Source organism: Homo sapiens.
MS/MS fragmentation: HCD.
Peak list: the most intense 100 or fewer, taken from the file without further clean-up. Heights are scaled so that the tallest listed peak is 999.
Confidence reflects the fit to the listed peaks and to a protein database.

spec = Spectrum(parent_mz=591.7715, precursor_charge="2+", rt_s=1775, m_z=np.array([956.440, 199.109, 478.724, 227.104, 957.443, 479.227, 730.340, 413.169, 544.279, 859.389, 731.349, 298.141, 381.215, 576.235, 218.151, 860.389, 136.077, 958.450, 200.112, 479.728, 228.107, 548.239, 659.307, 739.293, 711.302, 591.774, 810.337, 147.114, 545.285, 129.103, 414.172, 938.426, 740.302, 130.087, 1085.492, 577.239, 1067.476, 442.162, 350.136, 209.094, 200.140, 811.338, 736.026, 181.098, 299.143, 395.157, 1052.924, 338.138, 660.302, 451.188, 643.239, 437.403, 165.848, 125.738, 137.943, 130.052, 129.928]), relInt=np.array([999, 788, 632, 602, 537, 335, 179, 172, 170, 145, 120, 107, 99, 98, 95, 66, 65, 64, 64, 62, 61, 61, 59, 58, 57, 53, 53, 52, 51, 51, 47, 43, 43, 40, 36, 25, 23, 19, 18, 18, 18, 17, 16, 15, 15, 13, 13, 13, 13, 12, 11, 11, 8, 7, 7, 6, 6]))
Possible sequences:
1. PEPEADYYAK, 99%
Theoretical neutral mass: 1181.5241 Da; Error: +3.7 ppm; Bond coverage: 9 of 9; Protein's organism: Homo sapiens; Order not shown by the fragments: none
Identified fragments:
956.440	y8
199.109	a2
478.724	y8++
227.104	b2
957.443	y8 M+1
479.227	y8++ M+1
730.340	y6
413.169	int PEAD
544.279	y4
859.389	y7
731.349	y6 M+1
298.141	int PEA
381.215	y3
576.235	int PEADY
218.151	y2
860.389	y7 M+1
136.077	Imm-Y
958.450	y8 M+2
200.112	a2 M+1
479.728	y8++ M+2
228.107	b2 M+1
659.307	y5
739.293	int PEADYY
591.774	precursor++
147.114	y1
545.285	y4 M+1
129.103	y1-H2O
414.172	int PEAD M+1
938.426	y8-H2O
740.302	int PEADYY M+1
130.087	y1-NH3
1085.492	y9
577.239	int PEADY M+1
1067.476	y9-H2O
442.162	int DYY
350.136	int ADY
209.094	b2-H2O
200.140	y2-H2O
299.143	int PEA M+1